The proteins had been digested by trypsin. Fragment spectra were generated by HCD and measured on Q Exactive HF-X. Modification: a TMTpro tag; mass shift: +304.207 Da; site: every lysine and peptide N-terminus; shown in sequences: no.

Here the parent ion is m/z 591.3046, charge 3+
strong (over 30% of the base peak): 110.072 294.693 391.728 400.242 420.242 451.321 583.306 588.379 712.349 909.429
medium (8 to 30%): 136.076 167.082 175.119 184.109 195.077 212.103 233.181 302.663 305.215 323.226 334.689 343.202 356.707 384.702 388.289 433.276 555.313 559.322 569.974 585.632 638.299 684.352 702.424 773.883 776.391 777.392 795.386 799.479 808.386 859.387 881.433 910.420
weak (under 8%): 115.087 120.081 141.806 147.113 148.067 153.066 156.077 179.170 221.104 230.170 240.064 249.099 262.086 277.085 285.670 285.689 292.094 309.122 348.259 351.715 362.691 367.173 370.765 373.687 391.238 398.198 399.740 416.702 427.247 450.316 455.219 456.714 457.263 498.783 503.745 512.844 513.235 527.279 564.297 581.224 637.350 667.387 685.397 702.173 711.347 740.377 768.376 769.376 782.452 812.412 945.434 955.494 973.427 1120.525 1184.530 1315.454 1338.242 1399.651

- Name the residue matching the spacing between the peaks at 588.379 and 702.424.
  Here the gap is 114.045, a match for asparagine (N) with its residue mass of 114.043.

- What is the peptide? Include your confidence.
  DYEM[Oxidation]NPNHK (0.99)

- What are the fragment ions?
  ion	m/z
imm(H)	110.07
y1	451.32
b3	712.35
y2^2	294.69
b5-CH4SO	909.43
y2	588.38
b1	420.24
y4^2	400.24
b2	583.31
y4-NH3^2	391.73
y4	799.48
imm(Y)	136.08
intact tag	305.22
b4-CH4SO	795.39
a3	684.35
int NP	212.10
y3	702.42
b4	859.39
precursor-CH4SO^3	569.97
y3-NH3^2	343.20
int NP-CO	184.11
precursor-NH3^3	585.63
a2	555.31
b5	973.43
y3^2	351.72
b7-CH4SO	1120.53
int EM[Oxidation]	277.09
y3-NH3	685.40
a5	945.43
y4-NH3	782.45
y5^2	457.26
int M[Oxidation]N	262.09
b7	1184.53